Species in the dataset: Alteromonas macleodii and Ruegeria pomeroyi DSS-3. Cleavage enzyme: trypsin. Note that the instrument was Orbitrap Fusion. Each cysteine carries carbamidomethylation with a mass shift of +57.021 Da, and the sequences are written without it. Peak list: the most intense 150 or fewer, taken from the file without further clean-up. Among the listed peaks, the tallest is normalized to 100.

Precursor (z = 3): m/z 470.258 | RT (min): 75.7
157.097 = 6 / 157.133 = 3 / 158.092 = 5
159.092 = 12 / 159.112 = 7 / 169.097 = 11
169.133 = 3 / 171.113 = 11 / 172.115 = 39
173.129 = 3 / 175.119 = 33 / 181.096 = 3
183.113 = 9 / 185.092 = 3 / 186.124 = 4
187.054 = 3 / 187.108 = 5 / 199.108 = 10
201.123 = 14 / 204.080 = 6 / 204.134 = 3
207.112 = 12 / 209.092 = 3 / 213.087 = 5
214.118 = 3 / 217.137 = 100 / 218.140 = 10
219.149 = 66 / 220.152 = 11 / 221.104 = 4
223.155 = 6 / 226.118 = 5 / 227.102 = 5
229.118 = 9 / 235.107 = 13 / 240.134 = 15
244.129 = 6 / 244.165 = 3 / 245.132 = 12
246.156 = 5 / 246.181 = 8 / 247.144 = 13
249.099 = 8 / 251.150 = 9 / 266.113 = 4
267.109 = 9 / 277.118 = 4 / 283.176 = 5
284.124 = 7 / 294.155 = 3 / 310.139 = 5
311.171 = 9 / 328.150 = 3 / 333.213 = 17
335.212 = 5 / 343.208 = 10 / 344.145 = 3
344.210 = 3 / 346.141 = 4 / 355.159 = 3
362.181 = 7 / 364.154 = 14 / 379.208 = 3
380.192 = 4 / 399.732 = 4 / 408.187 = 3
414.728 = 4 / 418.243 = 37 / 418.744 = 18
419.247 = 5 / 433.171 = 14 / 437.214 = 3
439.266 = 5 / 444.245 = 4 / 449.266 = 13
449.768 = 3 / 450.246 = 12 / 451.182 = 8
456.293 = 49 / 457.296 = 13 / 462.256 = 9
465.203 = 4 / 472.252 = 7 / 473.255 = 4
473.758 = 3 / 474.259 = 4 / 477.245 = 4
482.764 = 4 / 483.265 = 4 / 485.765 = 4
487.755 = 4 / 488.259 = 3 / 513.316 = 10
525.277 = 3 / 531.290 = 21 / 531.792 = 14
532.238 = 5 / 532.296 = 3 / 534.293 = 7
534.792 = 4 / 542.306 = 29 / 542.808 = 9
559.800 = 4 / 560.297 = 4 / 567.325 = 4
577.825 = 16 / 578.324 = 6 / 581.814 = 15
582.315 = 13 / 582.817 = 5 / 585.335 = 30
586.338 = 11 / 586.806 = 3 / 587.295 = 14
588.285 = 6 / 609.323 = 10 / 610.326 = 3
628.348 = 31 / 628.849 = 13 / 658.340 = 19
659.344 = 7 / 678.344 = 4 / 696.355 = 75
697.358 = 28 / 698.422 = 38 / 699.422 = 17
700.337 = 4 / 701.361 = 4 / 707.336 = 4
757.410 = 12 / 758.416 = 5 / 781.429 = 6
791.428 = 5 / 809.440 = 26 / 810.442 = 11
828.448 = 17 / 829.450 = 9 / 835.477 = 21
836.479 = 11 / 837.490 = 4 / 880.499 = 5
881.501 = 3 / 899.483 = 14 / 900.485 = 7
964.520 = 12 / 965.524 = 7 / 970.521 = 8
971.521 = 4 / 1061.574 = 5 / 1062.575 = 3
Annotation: 175.119 (y1) | 246.156 (y2) | 456.293 (y4) | 585.335 (y5) | 698.422 (y6) | 835.477 (y7) | 418.243 (y7++) | 964.520 (y8) | 482.764 (y8++) | 1061.574 (y9) | 531.290 (y9++) | 581.814 (y10++) | 247.144 (b2) | 477.245 (b8++) | 158.092 (y1-NH3) | 439.266 (y4-NH3) | 567.325 (y5-H2O) | 219.149 (a2) | 310.139 (internal TPE-H2O) | 328.150 (internal TPE) | 362.181 (internal EHL-H2O) | 380.192 (internal EHL) | 220.152 (a2 isotope) | 418.744 (y7++ isotope) | 419.247 (y7++ 2nd isotope) | 457.296 (y4 isotope) | 483.265 (y8++ isotope) | 531.792 (y9++ isotope) | 532.296 (y9++ 2nd isotope) | 582.315 (y10++ isotope) | 582.817 (y10++ 2nd isotope) | 586.338 (y5 isotope) | 699.422 (y6 isotope) | 836.479 (y7 isotope) | 837.490 (y7 2nd isotope) | 965.524 (y8 isotope) | 1062.575 (y9 isotope)
Candidates, best first:
#1 FVTPEHLEPLAR	99%
Calculated monoisotopic mass: 1407.7510 Da | Explained intensity: 33% | From protein: tRNA (guanine-N(7)-)-methyltransferase (trmB, Q5LLK8) | Protein positions: 153-164 | Protein's organism: Ruegeria pomeroyi | Residues whose order the peaks leave open: F1-V2, P9-L10
Probably mixed in: LDDPAAAVAHFQR [z=3] - 229.118 (b2) | 344.145 (b3) | 450.246 (y3) | 658.340 (y5) | 757.410 (y6) | 828.448 (y7) | 899.483 (y8) | 970.521 (y9)